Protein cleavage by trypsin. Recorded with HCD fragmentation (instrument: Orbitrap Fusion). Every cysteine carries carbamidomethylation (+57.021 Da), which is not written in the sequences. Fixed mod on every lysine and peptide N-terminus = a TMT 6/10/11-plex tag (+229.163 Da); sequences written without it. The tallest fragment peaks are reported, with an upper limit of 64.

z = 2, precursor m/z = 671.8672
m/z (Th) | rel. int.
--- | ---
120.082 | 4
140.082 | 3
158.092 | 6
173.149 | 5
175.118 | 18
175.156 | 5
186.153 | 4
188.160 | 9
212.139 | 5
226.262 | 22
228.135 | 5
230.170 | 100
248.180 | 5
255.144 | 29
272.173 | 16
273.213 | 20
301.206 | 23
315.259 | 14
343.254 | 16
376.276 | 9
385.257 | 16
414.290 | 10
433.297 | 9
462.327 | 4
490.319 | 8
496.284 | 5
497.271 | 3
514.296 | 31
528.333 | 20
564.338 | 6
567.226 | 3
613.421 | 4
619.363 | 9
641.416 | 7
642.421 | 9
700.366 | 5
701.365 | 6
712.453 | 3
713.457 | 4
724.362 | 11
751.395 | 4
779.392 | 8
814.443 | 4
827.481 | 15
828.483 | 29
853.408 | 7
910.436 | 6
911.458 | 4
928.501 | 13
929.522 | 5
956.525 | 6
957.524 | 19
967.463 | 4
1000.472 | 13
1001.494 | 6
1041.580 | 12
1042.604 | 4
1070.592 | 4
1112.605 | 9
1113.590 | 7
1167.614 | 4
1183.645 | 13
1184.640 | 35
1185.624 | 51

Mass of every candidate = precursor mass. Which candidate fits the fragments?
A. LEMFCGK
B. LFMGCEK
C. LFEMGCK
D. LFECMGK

D, sequence LFECMGK. Matched ions (b and y): 6 for A, 6 for B, 8 for C and 12 for D.

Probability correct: 99%
Labelled peaks: imm. F 120.082, intact tag 230.170, a1 315.259, b1 343.254, y1 376.276, y2 433.297, a2 462.327, b2 490.319, y3 564.338, b3 619.363, y4 724.362, a4 751.395, b4 779.392, y5 853.408, b5 910.436, b6 967.463, y6 1000.472